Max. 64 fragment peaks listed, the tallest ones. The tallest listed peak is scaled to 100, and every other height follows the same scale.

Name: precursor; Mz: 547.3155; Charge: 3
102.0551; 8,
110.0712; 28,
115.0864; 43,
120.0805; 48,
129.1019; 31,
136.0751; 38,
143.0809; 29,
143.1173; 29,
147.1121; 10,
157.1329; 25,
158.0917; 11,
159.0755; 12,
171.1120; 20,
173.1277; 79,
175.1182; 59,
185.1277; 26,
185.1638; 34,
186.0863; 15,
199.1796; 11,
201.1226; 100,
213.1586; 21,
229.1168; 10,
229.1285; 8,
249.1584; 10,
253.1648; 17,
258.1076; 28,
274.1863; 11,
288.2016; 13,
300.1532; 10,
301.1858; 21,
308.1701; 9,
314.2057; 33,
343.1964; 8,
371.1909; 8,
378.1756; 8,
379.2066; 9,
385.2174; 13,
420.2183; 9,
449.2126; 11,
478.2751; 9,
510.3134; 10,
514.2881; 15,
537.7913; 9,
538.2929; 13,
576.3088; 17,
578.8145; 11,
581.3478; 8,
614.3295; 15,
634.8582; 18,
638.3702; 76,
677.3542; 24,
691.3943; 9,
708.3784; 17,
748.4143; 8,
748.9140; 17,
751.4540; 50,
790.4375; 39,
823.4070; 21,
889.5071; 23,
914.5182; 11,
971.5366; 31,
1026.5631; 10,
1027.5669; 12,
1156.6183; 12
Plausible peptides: {"SILVAGGAGYIGAHVVR": "confident"}
Precursor mass error: +2.5 ppm; Matched intensity: 51%; Bonds covered: 12 of 16; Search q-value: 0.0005; Measured neutral mass: 1638.925 Da; Order not fixed by the main ion series: S1-I2, G6-A8, H14-V15
Matched peaks:
* 110.07 = immonium H
* 136.08 = immonium Y
* 143.12 = internal VA-CO
* 158.09 = y_1-NH3+
* 171.11 = internal VA
* 173.13 = a_2+
* 175.12 = y_1+
* 185.16 = internal LV-CO
* 186.09 = internal AGG
* 201.12 = b_2+
* 213.16 = internal LV
* 274.19 = y_2+
* 308.17 = internal AHV
* 314.21 = b_3+
* 379.21 = internal IGAH
* 510.31 = y_4+
* 578.81 = y_12++
* 581.35 = y_5+
* 614.33 = y_13++
* 638.37 = y_6+
* 751.45 = y_7+
* 914.52 = y_8+
* 971.54 = y_9+
* 1156.62 = y_12+

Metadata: Sample conditions: organism: Homo sapiens; material: ancient dental calculus; protein fraction: insoluble (GuHCl). The sample was digested using trypsin.